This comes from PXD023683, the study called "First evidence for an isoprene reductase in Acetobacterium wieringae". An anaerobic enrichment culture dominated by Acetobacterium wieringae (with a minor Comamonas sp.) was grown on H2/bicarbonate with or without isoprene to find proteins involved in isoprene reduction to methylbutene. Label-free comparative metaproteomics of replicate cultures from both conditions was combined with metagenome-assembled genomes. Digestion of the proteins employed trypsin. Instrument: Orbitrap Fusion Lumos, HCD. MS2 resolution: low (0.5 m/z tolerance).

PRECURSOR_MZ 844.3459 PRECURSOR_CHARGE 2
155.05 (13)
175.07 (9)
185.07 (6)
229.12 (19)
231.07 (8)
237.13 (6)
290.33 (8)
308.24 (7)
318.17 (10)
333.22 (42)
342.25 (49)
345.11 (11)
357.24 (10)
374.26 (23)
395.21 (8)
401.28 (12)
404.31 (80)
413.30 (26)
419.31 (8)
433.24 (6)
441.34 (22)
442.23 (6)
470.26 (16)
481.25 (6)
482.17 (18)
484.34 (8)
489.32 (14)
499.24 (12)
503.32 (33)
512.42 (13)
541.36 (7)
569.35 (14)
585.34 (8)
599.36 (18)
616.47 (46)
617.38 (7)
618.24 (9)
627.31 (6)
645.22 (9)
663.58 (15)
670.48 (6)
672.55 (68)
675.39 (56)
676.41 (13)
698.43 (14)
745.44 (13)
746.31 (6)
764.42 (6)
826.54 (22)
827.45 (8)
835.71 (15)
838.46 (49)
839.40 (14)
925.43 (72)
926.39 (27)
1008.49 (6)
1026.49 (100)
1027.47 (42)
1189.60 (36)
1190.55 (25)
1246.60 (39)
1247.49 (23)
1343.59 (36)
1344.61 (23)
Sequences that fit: {"DDNPGYTSYGEDAQR": "99%"}
Molecular formula: C69H98N20O30
Theoretical neutral mass: 1686.6758 Da
Matched intensity: 58%
Backbone bonds with an ion: 12 of 14
Neutral mass: 1686.677 Da
Fragment annotation: 175.07 (y1) | 374.26 (y3) | 489.32 (y4) | 618.24 (y5) | 675.39 (y6) | 838.46 (y7) | 925.43 (y8) | 1026.49 (y9) | 1189.60 (y10) | 1246.60 (y11) | 1343.59 (y12) | 672.55 (y12 2+) | 231.07 (b2) | 345.11 (b3) | 442.23 (b4) | 499.24 (b5) | 357.24 (y3-NH3) | 1008.49 (y9-H2O) | 663.58 (y12-H2O 2+) | 481.25 (b5-H2O) | 482.17 (b5-NH3) | 645.22 (b6-NH3) | 835.71 (p-H2O 2+) | 676.41 (y6 13C) | 839.40 (y7 13C) | 926.39 (y8 13C) | 1027.47 (y9 13C) | 1190.55 (y10 13C) | 1247.49 (y11 13C) | 1344.61 (y12 13C)